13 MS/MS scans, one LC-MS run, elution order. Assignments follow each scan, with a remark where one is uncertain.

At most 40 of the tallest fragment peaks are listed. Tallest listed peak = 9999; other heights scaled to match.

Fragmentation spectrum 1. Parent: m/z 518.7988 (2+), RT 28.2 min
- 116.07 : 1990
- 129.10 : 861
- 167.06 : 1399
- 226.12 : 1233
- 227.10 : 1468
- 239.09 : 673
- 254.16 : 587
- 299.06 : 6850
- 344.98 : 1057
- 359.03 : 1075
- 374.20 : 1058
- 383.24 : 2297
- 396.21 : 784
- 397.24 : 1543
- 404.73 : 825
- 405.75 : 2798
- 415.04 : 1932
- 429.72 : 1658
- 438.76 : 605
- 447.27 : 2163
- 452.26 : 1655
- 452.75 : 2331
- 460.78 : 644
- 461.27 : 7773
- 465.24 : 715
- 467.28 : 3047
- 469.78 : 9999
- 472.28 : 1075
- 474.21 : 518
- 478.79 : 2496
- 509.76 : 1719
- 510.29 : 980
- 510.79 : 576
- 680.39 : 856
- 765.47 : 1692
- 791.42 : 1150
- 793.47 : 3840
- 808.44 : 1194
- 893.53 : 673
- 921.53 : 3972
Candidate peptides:
1. RPKSPGGIQP | 0.80
2. anything else | 0.20
Assigned peaks:
- 116.07 : 1990 (y1+)
- 129.10 : 861 (?)
- 167.06 : 1399 (?)
- 226.12 : 1233 (y2-H2O+)
- 227.10 : 1468 (y2-NH3+)
- 239.09 : 673 (?)
- 254.16 : 587 (b2+)
- 299.06 : 6850 (?)
- 344.98 : 1057 (?)
- 359.03 : 1075 (?)
- 374.20 : 1058 (?)
- 383.24 : 2297 (?)
- 396.21 : 784 (?)
- 397.24 : 1543 (b8++)
- 404.73 : 825 (?)
- 405.75 : 2798 (?)
- 415.04 : 1932 (?)
- 429.72 : 1658 (?)
- 438.76 : 605 (?)
- 447.27 : 2163 (?)
- 452.26 : 1655 (b4-NH3+)
- 452.75 : 2331 (b9-NH3++)
- 460.78 : 644 (?)
- 461.27 : 7773 (b9++)
- 465.24 : 715 (?)
- 467.28 : 3047 (?)
- 469.78 : 9999 (?)
- 472.28 : 1075 (?)
- 474.21 : 518 (?)
- 478.79 : 2496 (?)
- 509.76 : 1719 (?)
- 510.29 : 980 (?)
- 510.79 : 576 (?)
- 680.39 : 856 (b7+)
- 765.47 : 1692 (a8+)
- 791.42 : 1150 (?)
- 793.47 : 3840 (b8+)
- 808.44 : 1194 (?)
- 893.53 : 673 (a9+)
- 921.53 : 3972 (b9+)

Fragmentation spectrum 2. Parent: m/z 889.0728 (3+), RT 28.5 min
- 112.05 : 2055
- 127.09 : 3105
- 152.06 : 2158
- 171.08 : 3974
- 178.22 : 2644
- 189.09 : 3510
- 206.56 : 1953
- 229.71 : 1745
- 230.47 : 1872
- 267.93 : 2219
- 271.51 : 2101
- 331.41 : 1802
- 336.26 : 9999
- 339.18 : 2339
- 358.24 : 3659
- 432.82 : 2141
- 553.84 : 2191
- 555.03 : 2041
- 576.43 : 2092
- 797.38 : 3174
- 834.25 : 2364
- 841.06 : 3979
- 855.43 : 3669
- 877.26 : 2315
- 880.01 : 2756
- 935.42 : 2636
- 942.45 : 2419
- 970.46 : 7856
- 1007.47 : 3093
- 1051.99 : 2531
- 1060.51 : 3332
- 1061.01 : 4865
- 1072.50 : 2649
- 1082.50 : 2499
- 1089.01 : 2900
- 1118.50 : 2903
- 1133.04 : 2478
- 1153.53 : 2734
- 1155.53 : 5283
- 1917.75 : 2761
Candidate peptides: unknown

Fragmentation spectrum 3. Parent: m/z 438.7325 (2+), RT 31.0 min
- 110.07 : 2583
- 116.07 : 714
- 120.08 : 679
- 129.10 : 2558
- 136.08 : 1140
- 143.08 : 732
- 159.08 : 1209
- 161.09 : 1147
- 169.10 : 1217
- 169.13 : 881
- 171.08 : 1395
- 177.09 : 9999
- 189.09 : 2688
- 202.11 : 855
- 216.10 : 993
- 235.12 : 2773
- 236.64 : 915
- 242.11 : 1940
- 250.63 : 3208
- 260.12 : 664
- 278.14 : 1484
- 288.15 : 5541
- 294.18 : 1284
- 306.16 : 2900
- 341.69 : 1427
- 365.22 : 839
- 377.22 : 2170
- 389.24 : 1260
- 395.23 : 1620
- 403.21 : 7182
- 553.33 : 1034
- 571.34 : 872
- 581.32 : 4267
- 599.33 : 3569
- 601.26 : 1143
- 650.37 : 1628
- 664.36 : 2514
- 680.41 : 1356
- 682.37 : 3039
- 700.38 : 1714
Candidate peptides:
1. HPAPPVTSA | 0.95
Assigned peaks:
- 110.07 : 2583 (Imm-H)
- 116.07 : 714 (?)
- 120.08 : 679 (?)
- 129.10 : 2558 (?)
- 136.08 : 1140 (?)
- 143.08 : 732 (?)
- 159.08 : 1209 (y2-H2O+)
- 161.09 : 1147 (internal TS-CO)
- 169.10 : 1217 (internal PA)
- 169.13 : 881 (?)
- 171.08 : 1395 (internal TS-H2O)
- 177.09 : 9999 (y2+)
- 189.09 : 2688 (internal TS)
- 202.11 : 855 (b4++)
- 216.10 : 993 (?)
- 235.12 : 2773 (b2+)
- 236.64 : 915 (?)
- 242.11 : 1940 (?)
- 250.63 : 3208 (b5++)
- 260.12 : 664 (y3-H2O+)
- 278.14 : 1484 (y3+)
- 288.15 : 5541 (b3-H2O+)
- 294.18 : 1284 (internal PPV)
- 306.16 : 2900 (b3+)
- 341.69 : 1427 (b7-H2O++)
- 365.22 : 839 (internal APPV)
- 377.22 : 2170 (?)
- 389.24 : 1260 (?)
- 395.23 : 1620 (internal PPVT)
- 403.21 : 7182 (b4+)
- 553.33 : 1034 (?)
- 571.34 : 872 (a6+)
- 581.32 : 4267 (b6-H2O+)
- 599.33 : 3569 (b6+)
- 601.26 : 1143 (?)
- 650.37 : 1628 (?)
- 664.36 : 2514 (?)
- 680.41 : 1356 (?)
- 682.37 : 3039 (b7-H2O+)
- 700.38 : 1714 (b7+)

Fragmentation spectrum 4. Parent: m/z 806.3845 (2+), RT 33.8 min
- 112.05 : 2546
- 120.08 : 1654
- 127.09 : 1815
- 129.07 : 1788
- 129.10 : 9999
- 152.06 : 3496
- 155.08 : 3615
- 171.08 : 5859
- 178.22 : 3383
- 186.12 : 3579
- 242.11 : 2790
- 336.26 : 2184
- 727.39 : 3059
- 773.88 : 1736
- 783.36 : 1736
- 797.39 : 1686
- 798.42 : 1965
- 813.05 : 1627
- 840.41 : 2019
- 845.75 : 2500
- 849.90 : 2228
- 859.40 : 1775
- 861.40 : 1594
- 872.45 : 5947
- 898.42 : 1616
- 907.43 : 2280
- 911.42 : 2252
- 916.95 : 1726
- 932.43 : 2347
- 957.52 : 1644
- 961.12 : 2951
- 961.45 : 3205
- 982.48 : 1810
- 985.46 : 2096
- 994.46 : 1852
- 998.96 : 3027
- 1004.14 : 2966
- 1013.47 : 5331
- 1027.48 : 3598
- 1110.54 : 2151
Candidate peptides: none found

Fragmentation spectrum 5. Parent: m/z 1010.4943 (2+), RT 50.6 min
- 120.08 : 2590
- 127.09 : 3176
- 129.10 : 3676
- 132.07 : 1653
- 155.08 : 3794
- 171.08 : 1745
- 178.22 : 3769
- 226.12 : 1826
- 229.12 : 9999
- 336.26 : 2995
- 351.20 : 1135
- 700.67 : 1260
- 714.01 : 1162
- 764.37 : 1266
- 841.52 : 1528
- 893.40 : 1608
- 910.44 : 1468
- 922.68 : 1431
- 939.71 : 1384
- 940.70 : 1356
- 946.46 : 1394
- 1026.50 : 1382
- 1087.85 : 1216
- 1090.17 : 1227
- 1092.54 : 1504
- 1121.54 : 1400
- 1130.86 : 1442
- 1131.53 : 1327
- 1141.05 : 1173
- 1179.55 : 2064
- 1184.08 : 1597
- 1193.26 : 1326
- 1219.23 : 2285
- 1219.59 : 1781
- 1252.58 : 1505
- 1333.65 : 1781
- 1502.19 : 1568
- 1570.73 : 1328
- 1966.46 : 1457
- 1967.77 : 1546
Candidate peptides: no confident match

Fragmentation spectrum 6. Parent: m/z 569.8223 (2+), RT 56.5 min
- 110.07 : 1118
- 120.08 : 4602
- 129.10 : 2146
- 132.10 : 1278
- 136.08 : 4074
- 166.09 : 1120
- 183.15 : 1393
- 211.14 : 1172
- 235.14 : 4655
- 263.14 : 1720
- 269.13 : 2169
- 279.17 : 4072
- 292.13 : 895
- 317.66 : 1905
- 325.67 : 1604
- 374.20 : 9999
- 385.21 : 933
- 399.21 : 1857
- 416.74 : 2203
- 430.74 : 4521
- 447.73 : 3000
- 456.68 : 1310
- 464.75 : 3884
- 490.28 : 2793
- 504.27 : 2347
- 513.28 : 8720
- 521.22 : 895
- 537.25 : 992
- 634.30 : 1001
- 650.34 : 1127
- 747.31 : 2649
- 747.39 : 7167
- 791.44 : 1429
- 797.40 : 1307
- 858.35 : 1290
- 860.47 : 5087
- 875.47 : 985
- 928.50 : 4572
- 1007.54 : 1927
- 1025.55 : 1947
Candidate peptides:
1. LPHRQDIFI | 0.95
Assigned peaks:
- 110.07 : 1118 (Imm-H)
- 120.08 : 4602 (Imm-F)
- 129.10 : 2146 (?)
- 132.10 : 1278 (y1+)
- 136.08 : 4074 (?)
- 166.09 : 1120 (?)
- 183.15 : 1393 (a2+)
- 211.14 : 1172 (b2+)
- 235.14 : 4655 (?)
- 263.14 : 1720 (?)
- 269.13 : 2169 (?)
- 279.17 : 4072 (y2+)
- 292.13 : 895 (?)
- 317.66 : 1905 (?)
- 325.67 : 1604 (?)
- 374.20 : 9999 (b6++)
- 385.21 : 933 (?)
- 399.21 : 1857 (?)
- 416.74 : 2203 (?)
- 430.74 : 4521 (b7++)
- 447.73 : 3000 (?)
- 456.68 : 1310 (?)
- 464.75 : 3884 (y7++)
- 490.28 : 2793 (?)
- 504.27 : 2347 (b8++)
- 513.28 : 8720 (y8++)
- 521.22 : 895 (?)
- 537.25 : 992 (internal HRQD)
- 634.30 : 1001 (internal PHRQD)
- 650.34 : 1127 (?)
- 747.31 : 2649 (?)
- 747.39 : 7167 (b6+)
- 791.44 : 1429 (y6+)
- 797.40 : 1307 (?)
- 858.35 : 1290 (?)
- 860.47 : 5087 (b7+)
- 875.47 : 985 (?)
- 928.50 : 4572 (y7+)
- 1007.54 : 1927 (b8+)
- 1025.55 : 1947 (y8+)

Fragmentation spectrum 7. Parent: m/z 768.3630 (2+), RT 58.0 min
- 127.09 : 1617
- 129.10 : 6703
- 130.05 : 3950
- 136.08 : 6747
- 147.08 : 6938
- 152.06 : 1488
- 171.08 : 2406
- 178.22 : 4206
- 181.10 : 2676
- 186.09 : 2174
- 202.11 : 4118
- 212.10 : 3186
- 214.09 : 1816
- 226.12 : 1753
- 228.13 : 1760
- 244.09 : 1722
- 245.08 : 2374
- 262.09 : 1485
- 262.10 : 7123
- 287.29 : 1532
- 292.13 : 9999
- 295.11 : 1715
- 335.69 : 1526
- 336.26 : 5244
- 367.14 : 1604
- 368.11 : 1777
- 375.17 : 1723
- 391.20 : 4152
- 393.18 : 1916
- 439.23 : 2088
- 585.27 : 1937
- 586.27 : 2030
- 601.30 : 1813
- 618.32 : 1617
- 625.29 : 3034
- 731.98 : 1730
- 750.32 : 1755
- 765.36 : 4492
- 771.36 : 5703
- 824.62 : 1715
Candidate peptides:
1. YQVLNM(+15.99)PNLNADQ | 0.98
Assigned peaks:
- 127.09 : 1617 (?)
- 129.10 : 6703 (?)
- 130.05 : 3950 (y1-NH3+)
- 136.08 : 6747 (Imm-Y)
- 147.08 : 6938 (y1+)
- 152.06 : 1488 (?)
- 171.08 : 2406 (?)
- 178.22 : 4206 (?)
- 181.10 : 2676 (?)
- 186.09 : 2174 (internal NA)
- 202.11 : 4118 (?)
- 212.10 : 3186 (internal PN)
- 214.09 : 1816 (?)
- 226.12 : 1753 (?)
- 228.13 : 1760 (internal QV)
- 244.09 : 1722 (y2-H2O+)
- 245.08 : 2374 (y2-NH3+)
- 262.09 : 1485 (internal NM(+15.99))
- 262.10 : 7123 (y2+)
- 287.29 : 1532 (?)
- 292.13 : 9999 (b2+)
- 295.11 : 1715 (?)
- 335.69 : 1526 (?)
- 336.26 : 5244 (?)
- 367.14 : 1604 (?)
- 368.11 : 1777 (?)
- 375.17 : 1723 (internal LNM(+15.99))
- 391.20 : 4152 (b3+)
- 393.18 : 1916 (?)
- 439.23 : 2088 (internal PNLN)
- 585.27 : 1937 (?)
- 586.27 : 2030 (?)
- 601.30 : 1813 (b5-NH3+)
- 618.32 : 1617 (b5+)
- 625.29 : 3034 (internal PNLNAD)
- 731.98 : 1730 (?)
- 750.32 : 1755 (?)
- 765.36 : 4492 (b6+)
- 771.36 : 5703 (y7+)
- 824.62 : 1715 (?)

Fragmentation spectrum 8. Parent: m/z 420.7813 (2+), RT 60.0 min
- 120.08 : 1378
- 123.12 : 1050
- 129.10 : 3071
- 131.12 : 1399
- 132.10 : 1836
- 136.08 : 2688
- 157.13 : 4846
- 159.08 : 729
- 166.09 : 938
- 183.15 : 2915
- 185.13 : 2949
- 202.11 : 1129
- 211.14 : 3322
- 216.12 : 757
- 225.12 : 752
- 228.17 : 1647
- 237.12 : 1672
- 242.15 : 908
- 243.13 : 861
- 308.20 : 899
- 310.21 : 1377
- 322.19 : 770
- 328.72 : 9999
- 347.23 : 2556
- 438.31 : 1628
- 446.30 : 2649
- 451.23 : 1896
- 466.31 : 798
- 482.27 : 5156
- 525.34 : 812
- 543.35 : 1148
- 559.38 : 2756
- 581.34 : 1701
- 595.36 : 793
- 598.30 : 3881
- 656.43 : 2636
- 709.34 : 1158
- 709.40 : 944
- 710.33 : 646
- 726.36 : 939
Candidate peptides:
1. IAPLVKSL | 0.95
Assigned peaks:
- 120.08 : 1378 (?)
- 123.12 : 1050 (?)
- 129.10 : 3071 (?)
- 131.12 : 1399 (?)
- 132.10 : 1836 (y1+)
- 136.08 : 2688 (?)
- 157.13 : 4846 (a2+)
- 159.08 : 729 (?)
- 166.09 : 938 (?)
- 183.15 : 2915 (?)
- 185.13 : 2949 (b2+)
- 202.11 : 1129 (?)
- 211.14 : 3322 (?)
- 216.12 : 757 (?)
- 225.12 : 752 (?)
- 228.17 : 1647 (?)
- 237.12 : 1672 (?)
- 242.15 : 908 (?)
- 243.13 : 861 (?)
- 308.20 : 899 (?)
- 310.21 : 1377 (internal PLV)
- 322.19 : 770 (?)
- 328.72 : 9999 (y6++)
- 347.23 : 2556 (y3+)
- 438.31 : 1628 (internal PLVK)
- 446.30 : 2649 (y4+)
- 451.23 : 1896 (?)
- 466.31 : 798 (?)
- 482.27 : 5156 (?)
- 525.34 : 812 (internal PLVKS)
- 543.35 : 1148 (?)
- 559.38 : 2756 (y5+)
- 581.34 : 1701 (?)
- 595.36 : 793 (?)
- 598.30 : 3881 (?)
- 656.43 : 2636 (y6+)
- 709.34 : 1158 (?)
- 709.40 : 944 (?)
- 710.33 : 646 (?)
- 726.36 : 939 (?)

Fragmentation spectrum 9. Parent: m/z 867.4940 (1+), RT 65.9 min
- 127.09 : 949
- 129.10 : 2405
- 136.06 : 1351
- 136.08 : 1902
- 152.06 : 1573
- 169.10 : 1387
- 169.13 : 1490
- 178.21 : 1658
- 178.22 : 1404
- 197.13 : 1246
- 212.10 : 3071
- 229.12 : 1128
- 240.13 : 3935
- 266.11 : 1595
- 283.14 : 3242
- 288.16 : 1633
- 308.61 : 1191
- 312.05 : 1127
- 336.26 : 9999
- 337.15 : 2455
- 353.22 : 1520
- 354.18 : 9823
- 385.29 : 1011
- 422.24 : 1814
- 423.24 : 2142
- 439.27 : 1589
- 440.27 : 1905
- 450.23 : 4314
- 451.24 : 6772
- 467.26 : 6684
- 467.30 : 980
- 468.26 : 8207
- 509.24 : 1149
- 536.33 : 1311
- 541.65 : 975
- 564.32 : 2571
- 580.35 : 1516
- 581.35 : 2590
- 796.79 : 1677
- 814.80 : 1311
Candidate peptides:
1. NPAALLPTA | 0.90
Assigned peaks:
- 127.09 : 949 (?)
- 129.10 : 2405 (?)
- 136.06 : 1351 (?)
- 136.08 : 1902 (?)
- 152.06 : 1573 (?)
- 169.10 : 1387 (?)
- 169.13 : 1490 (?)
- 178.21 : 1658 (?)
- 178.22 : 1404 (?)
- 197.13 : 1246 (?)
- 212.10 : 3071 (b2+)
- 229.12 : 1128 (?)
- 240.13 : 3935 (internal PAA)
- 266.11 : 1595 (?)
- 283.14 : 3242 (b3+)
- 288.16 : 1633 (y3+)
- 308.61 : 1191 (?)
- 312.05 : 1127 (?)
- 336.26 : 9999 (?)
- 337.15 : 2455 (b4-NH3+)
- 353.22 : 1520 (internal PAAL)
- 354.18 : 9823 (b4+)
- 385.29 : 1011 (?)
- 422.24 : 1814 (?)
- 423.24 : 2142 (?)
- 439.27 : 1589 (a5+)
- 440.27 : 1905 (?)
- 450.23 : 4314 (b5-NH3+)
- 451.24 : 6772 (?)
- 467.26 : 6684 (b5+)
- 467.30 : 980 (?)
- 468.26 : 8207 (?)
- 509.24 : 1149 (?)
- 536.33 : 1311 (?)
- 541.65 : 975 (?)
- 564.32 : 2571 (?)
- 580.35 : 1516 (b6+)
- 581.35 : 2590 (?)
- 796.79 : 1677 (?)
- 814.80 : 1311 (?)

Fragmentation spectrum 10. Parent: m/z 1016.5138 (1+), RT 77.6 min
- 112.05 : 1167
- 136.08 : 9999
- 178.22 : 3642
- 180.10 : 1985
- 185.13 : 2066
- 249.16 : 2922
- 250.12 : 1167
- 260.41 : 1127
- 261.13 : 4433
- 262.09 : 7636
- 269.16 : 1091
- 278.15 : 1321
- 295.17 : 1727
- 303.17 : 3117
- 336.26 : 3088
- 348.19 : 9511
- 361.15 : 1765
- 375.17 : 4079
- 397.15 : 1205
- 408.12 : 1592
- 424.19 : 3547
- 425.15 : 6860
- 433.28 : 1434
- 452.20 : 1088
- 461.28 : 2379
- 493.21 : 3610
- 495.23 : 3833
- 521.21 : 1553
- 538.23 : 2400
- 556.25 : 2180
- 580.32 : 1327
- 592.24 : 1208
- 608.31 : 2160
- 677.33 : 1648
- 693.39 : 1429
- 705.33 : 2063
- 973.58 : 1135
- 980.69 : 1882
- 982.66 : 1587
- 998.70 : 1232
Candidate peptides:
1. LAYIM(+15.99)NYI | 0.95
Assigned peaks:
- 112.05 : 1167 (?)
- 136.08 : 9999 (Imm-Y)
- 178.22 : 3642 (?)
- 180.10 : 1985 (?)
- 185.13 : 2066 (b2+)
- 249.16 : 2922 (?)
- 250.12 : 1167 (?)
- 260.41 : 1127 (?)
- 261.13 : 4433 (?)
- 262.09 : 7636 (?)
- 269.16 : 1091 (?)
- 278.15 : 1321 (?)
- 295.17 : 1727 (y2+)
- 303.17 : 3117 (?)
- 336.26 : 3088 (?)
- 348.19 : 9511 (b3+)
- 361.15 : 1765 (?)
- 375.17 : 4079 (internal IM(+15.99)N)
- 397.15 : 1205 (?)
- 408.12 : 1592 (?)
- 424.19 : 3547 (internal YIM(+15.99))
- 425.15 : 6860 (internal M(+15.99)NY)
- 433.28 : 1434 (a4+)
- 452.20 : 1088 (?)
- 461.28 : 2379 (b4+)
- 493.21 : 3610 (?)
- 495.23 : 3833 (internal AYIM(+15.99))
- 521.21 : 1553 (?)
- 538.23 : 2400 (y4-H2O+)
- 556.25 : 2180 (y4+)
- 580.32 : 1327 (?)
- 592.24 : 1208 (?)
- 608.31 : 2160 (b5+)
- 677.33 : 1648 (?)
- 693.39 : 1429 (?)
- 705.33 : 2063 (b6-NH3+)
- 973.58 : 1135 (?)
- 980.69 : 1882 (?)
- 982.66 : 1587 (?)
- 998.70 : 1232 (?)

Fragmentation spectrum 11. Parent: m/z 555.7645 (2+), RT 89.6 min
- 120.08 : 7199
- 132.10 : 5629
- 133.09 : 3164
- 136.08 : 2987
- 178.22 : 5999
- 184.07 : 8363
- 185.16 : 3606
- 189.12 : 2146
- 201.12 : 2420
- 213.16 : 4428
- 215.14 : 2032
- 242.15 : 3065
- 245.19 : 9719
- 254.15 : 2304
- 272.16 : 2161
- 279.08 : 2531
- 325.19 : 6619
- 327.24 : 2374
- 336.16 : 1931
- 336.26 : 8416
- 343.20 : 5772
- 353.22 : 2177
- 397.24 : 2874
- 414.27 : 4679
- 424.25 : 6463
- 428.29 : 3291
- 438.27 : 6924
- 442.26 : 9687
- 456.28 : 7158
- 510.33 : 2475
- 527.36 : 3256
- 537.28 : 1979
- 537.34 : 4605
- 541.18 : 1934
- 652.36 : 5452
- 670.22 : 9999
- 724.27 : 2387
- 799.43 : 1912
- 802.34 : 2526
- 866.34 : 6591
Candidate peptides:
1. MM(+15.99)FDEPVLL | 0.50
2. M(+15.99)MFDEPVLL | 0.45
Assigned peaks under the best match:
- 120.08 : 7199 (Imm-F)
- 132.10 : 5629 (y1+)
- 133.09 : 3164 (?)
- 136.08 : 2987 (?)
- 178.22 : 5999 (?)
- 184.07 : 8363 (?)
- 185.16 : 3606 (?)
- 189.12 : 2146 (?)
- 201.12 : 2420 (?)
- 213.16 : 4428 (?)
- 215.14 : 2032 (?)
- 242.15 : 3065 (?)
- 245.19 : 9719 (y2+)
- 254.15 : 2304 (?)
- 272.16 : 2161 (?)
- 279.08 : 2531 (b2+)
- 325.19 : 6619 (?)
- 327.24 : 2374 (?)
- 336.16 : 1931 (?)
- 336.26 : 8416 (?)
- 343.20 : 5772 (?)
- 353.22 : 2177 (?)
- 397.24 : 2874 (?)
- 414.27 : 4679 (?)
- 424.25 : 6463 (?)
- 428.29 : 3291 (?)
- 438.27 : 6924 (?)
- 442.26 : 9687 (?)
- 456.28 : 7158 (?)
- 510.33 : 2475 (?)
- 527.36 : 3256 (?)
- 537.28 : 1979 (?)
- 537.34 : 4605 (?)
- 541.18 : 1934 (b4+)
- 652.36 : 5452 (?)
- 670.22 : 9999 (b5+)
- 724.27 : 2387 (?)
- 799.43 : 1912 (?)
- 802.34 : 2526 (b7-CH4SO+)
- 866.34 : 6591 (b7+)

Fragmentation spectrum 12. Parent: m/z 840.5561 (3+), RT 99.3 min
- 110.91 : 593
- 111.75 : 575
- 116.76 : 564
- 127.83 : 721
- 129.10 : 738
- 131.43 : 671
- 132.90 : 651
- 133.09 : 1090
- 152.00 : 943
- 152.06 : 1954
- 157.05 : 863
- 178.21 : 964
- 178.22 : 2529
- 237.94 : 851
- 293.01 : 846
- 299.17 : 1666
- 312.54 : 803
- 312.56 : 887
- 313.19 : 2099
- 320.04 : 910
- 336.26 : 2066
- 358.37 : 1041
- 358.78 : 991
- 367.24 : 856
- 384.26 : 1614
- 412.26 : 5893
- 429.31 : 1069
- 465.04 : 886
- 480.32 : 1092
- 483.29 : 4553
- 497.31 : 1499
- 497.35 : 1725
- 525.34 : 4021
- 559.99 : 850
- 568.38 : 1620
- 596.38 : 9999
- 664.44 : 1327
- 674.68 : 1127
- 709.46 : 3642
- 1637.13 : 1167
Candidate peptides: unassigned

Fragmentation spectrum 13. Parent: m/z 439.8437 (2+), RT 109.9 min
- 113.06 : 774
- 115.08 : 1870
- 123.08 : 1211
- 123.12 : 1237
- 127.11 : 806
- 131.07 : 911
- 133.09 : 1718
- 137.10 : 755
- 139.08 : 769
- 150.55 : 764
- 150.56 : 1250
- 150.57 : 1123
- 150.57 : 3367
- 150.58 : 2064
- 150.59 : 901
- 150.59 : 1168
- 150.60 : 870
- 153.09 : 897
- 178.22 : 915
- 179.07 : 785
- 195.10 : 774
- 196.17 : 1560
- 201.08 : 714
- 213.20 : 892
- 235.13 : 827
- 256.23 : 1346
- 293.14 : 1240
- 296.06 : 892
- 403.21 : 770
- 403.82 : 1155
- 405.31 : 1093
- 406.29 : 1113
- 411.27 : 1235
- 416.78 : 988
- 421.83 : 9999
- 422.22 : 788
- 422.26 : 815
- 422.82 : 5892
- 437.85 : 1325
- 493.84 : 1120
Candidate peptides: unknown

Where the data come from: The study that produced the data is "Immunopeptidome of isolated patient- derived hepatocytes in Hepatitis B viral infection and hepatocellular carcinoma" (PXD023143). Taxonomy: Homo sapiens. Sample conditions: extract: HLA-I bound peptides (immunoprecipitation). Keep in mind that nobody digested this sample with a protease before measuring it. Instrument: Orbitrap Fusion Lumos; fragmentation: HCD.